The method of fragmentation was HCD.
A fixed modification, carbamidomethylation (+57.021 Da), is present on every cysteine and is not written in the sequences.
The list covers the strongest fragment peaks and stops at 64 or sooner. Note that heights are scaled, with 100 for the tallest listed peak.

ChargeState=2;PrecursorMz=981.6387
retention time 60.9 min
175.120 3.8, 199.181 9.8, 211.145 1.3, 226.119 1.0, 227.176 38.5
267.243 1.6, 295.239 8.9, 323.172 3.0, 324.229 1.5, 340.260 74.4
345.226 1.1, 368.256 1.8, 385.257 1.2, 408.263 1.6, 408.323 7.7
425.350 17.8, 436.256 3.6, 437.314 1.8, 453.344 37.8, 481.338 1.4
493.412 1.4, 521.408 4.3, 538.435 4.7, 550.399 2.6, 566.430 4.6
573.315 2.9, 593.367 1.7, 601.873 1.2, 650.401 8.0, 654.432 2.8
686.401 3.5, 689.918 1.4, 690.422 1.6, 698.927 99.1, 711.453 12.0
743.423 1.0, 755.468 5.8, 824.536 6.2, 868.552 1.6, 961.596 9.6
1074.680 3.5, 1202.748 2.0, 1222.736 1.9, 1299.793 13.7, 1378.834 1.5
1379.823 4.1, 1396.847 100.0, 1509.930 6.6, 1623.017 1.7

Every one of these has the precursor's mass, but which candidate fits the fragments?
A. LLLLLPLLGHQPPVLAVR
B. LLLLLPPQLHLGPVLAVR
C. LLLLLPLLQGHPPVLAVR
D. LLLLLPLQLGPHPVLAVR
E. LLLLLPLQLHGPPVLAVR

B. Matching the b and y ions to the spectrum gives 15 for A, 21 for B, 15 for C, 15 for D and 15 for E.

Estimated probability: 99%
Annotated peaks: 175.120 [y1]; 199.181 [a2]; 211.145 [LP internal]; 226.119 [PQ internal]; 227.176 [b2]; 323.172 [PPQ internal]; 324.229 [LLP internal]; 340.260 [b3]; 345.226 [y3]; 425.350 [a4]; 436.256 [LPPQ internal]; 437.314 [LLLP internal]; 453.344 [b4]; 538.435 [a5]; 566.430 [b5]; 573.315 [PPQLH internal]; 601.873 [y11^2+]; 650.401 [y12^2+]; 654.432 [y6]; 686.401 [PPQLHL internal]; 698.927 [y13^2+]; 711.453 [y7]; 755.468 [y14^2+]; 824.536 [y8]; 868.552 [y16^2+]; 961.596 [y9]; 1074.680 [y10]; 1202.748 [y11]; 1299.793 [y12]; 1379.823 [y13-NH3]; 1396.847 [y13]; 1509.930 [y14]; 1623.017 [y15]